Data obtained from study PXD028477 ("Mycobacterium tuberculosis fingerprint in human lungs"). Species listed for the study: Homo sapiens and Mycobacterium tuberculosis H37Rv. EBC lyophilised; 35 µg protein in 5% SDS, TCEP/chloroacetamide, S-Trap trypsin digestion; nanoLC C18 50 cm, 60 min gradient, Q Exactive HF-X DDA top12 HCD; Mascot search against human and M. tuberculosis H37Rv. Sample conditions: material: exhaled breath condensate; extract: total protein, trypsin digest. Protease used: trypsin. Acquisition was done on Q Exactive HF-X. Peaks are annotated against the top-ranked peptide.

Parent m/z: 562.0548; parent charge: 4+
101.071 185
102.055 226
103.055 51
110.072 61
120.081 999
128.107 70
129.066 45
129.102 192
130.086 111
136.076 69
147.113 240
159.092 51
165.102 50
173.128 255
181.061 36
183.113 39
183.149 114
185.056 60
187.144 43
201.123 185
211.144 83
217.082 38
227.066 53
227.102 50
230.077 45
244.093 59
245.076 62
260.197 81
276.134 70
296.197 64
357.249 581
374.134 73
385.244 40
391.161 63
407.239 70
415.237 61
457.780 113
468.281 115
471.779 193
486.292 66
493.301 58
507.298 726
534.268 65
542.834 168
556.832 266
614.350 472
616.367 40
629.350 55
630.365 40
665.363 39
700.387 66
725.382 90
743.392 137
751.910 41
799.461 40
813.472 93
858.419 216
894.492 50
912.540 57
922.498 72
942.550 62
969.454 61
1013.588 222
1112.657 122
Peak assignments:
m/z 147.113: y1+ +K
m/z 260.197: y2+ +L
m/z 357.249: y3+ +P
m/z 486.292: y4+ +E
m/z 614.350: y6+ +GA
m/z 743.392: y7+ +E
m/z 858.419: y8+ +D
m/z 201.123: b2+ +VT
m/z 385.244: b4+ +IA
m/z 415.237: b8++
m/z 942.550: b9+ +L
m/z 471.779: b9++
m/z 1013.588: b10+ +A
m/z 507.298: b10++
m/z 1112.657: b11+ +V
m/z 556.832: b11++
m/z 630.365: b12++ +F
m/z 751.910: b14++ +QD
m/z 129.102: y1-H2O+
m/z 130.086: y1-NH3+
m/z 468.281: y4-H2O+
m/z 725.382: y7-H2O+
m/z 969.454: y9-NH3+
m/z 183.113: b2-H2O+
m/z 296.197: b3-H2O+
m/z 173.128: a2+
m/z 129.066: int GA
m/z 183.149: int PL-CO
m/z 211.144: int PL
m/z 217.082: int DE-CO
m/z 227.066: int DE-H2O
m/z 227.102: int EP
m/z 244.093: int QD
m/z 245.076: int DE
m/z 276.134: int FQ
m/z 391.161: int FQD
m/z 101.071: immonium Q
m/z 102.055: immonium E
m/z 110.072: immonium H
m/z 120.081: immonium F
Rank 1: VTIALHHGLAVFQDEGAEPLK [99%]
Formula: C102H161N27O30; Monoisotopic mass: 2244.1903 Da; Mass error: -0.1 ppm; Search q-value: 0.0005; Measured neutral mass: 2244.190 Da; Cleavage: one end was not made by the enzyme; Order not fixed by the main ion series: V1-T2, I3-A4, L5-G8, G16-A17